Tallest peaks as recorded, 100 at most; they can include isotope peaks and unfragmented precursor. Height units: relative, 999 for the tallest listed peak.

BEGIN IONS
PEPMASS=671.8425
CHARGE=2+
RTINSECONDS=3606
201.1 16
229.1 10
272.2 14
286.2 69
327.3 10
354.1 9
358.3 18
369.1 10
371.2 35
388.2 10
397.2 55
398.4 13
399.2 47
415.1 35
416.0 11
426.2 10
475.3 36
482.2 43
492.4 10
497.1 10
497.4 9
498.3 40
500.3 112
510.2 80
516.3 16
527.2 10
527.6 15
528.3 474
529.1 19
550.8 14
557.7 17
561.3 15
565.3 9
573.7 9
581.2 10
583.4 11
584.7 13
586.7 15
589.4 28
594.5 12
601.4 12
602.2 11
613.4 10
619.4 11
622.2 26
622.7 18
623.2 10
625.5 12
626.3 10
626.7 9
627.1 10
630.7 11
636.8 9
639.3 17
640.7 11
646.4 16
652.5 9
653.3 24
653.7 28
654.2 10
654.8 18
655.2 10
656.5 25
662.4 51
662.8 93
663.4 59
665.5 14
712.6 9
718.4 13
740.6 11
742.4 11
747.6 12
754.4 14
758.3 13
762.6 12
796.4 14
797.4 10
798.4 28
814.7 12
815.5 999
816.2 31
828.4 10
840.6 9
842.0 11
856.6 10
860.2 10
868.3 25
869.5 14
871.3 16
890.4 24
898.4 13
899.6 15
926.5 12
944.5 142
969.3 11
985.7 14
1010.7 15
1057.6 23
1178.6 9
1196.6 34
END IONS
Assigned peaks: 815.5 = y7, 528.3 = b5, 944.5 = y8, 500.3 = a5, 662.8 = precursor-H2O++, 510.2 = b5-H2O, 286.2 = b3, 399.2 = b4, 475.3 = y4, 371.2 = a4, 1196.6 = b11, 589.4 = y5, 798.4 = y7-NH3, 868.3 = b8, 1057.6 = y9, 529.1 = b5 13C
Plausible peptides: {"GLDLEPENTQVK": 0.99}
Mods: none
Theoretical neutral mass: 1341.6776 Da
Explained intensity: 63%
Cleavages seen: 6 of 11
Protein match: Uncharacterized protein (AB1Y20_005325, A0AB34J5M3)
Organism: Prymnesium parvum
Stretches of unproven order: G1-D3, P6-E7, T9-V11

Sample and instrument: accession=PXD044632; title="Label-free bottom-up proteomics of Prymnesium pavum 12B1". Origin (species): Prymnesium parvum. Sample conditions: strain: 12B1; material: lyophilized cell pellet; extract: tryptic peptides (urea/SDS lysate). Peptides were produced with trypsin as the protease. The fragmentation method was CID, and the measurements were made on Orbitrap Fusion. Fragment m/z values are accurate only to about 0.5.